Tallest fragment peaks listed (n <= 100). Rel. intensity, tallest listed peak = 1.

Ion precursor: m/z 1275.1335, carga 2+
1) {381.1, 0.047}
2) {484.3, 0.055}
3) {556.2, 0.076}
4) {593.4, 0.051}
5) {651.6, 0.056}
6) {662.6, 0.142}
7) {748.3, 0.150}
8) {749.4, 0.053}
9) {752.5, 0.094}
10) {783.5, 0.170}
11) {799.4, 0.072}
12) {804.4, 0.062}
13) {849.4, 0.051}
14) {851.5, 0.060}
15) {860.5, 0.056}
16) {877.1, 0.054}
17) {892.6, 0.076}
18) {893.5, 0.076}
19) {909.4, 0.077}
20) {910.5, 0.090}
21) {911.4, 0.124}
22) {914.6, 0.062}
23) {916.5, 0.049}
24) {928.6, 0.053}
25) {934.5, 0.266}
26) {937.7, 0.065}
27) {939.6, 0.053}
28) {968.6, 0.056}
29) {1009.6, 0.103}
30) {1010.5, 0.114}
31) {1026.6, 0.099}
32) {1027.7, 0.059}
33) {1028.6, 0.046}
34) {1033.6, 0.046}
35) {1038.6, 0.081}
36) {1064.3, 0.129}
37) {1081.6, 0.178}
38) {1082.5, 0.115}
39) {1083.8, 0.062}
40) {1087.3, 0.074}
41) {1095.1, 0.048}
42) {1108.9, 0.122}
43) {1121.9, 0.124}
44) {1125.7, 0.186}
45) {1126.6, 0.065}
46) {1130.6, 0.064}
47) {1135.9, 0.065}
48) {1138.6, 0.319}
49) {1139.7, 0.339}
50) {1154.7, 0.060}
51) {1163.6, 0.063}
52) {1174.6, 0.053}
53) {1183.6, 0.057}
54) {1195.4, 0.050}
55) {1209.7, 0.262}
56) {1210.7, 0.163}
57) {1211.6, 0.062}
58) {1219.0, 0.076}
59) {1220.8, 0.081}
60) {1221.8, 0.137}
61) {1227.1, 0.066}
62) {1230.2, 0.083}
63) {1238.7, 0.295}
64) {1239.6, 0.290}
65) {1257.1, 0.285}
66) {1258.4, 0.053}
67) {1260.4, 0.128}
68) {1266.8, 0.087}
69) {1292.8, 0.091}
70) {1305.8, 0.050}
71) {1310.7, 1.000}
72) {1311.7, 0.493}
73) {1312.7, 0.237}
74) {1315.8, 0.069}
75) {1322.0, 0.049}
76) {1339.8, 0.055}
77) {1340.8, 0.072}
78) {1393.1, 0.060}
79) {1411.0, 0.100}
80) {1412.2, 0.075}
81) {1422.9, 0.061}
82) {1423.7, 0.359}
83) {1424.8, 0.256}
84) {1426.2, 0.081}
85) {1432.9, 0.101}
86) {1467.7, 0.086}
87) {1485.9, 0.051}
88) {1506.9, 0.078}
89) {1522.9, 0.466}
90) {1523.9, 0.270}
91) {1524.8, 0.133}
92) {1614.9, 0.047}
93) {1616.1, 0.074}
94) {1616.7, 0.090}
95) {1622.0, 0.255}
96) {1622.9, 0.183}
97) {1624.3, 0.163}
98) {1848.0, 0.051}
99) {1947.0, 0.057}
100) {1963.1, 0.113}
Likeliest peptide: SAGEAGIQNVVVITAGFGETGSEGAAR with an M+1 precursor 90%
Elemental formula: C107H174N32O40 | Backbone bonds with an ion: 11 of 26 | Neutral mass: 2548.252 Da (M+1 peak) | Order not shown by the fragments: S1-G6, Q8-V10, G18-E19, T20-R27
Interpreted peaks:
  748.3 y8
  749.4 y8 isotope
  860.5 y9-NH3
  910.5 b10-NH3
  916.5 y10-H2O
  934.5 y10
  1009.6 b11-NH3
  1026.6 b11
  1027.7 b11 isotope
  1038.6 y21++
  1081.6 y11
  1082.5 y11 isotope
  1125.7 b12
  1126.6 b12 isotope
  1138.6 y12
  1209.7 y13
  1210.7 y13 isotope
  1220.8 b13-H2O
  1221.8 b13-NH3
  1238.7 b13
  1239.6 b13 isotope
  1310.7 y14
  1311.7 y14 isotope
  1339.8 b14
  1423.7 y15
  1424.8 y15 isotope
  1467.7 b16
  1522.9 y16
  1523.9 y16 isotope
  1614.9 b17
  1622.0 y17
  1622.9 y17 isotope
  1963.1 y20

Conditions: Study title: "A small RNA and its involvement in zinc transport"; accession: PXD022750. Organism: Haloferax volcanii. Conditions of this sample: strain: H66; genotype: wild type; material: cells; extract: cytosolic fraction; medium: Hv-Ca medium with uracil; time: exponential phase (OD650 0.6-0.74). Digestion enzyme: trypsin. Tandem mass spectra were obtained on LTQ Orbitrap Velos by means of CID fragmentation. Fragment m/z values are accurate only to about 0.5.